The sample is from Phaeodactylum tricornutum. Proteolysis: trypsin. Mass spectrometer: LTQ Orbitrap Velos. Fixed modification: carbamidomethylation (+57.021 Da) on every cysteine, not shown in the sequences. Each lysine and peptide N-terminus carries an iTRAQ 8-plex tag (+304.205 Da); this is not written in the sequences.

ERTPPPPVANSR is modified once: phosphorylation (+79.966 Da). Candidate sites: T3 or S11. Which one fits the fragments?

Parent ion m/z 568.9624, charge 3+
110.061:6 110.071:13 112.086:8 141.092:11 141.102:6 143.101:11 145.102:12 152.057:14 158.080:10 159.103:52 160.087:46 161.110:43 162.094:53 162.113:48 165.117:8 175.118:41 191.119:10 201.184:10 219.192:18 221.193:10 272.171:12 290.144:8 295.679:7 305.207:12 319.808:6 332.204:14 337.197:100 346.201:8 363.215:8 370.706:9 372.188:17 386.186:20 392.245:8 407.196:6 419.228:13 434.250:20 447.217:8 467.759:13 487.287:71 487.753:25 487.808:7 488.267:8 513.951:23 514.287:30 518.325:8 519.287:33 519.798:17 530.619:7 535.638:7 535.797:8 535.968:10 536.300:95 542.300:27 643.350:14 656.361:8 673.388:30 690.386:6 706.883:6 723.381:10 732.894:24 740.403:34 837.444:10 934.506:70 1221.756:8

b3(2+) at 386.186, y7 at 740.403 and y9 at 934.506 can be explained by T3 but not by S11. Answer: T3 (ERT[Phospho]PPPPVANSR).

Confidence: 99%
Assigned peaks:
y1 175.118
y6 643.350
y7 740.403
y7(2+) 370.706
y8 837.444
y8(2+) 419.228
y9 934.506
y9(2+) 467.759
b1 434.250
b2(2+) 295.679
b3(2+) 386.186
y7-NH3 723.381
b3-H3PO4 673.388
b3-H3PO4(2+) 337.197
precursor-H3PO4(3+) 536.300
int VANS 372.188
R-NH3 immonium 112.086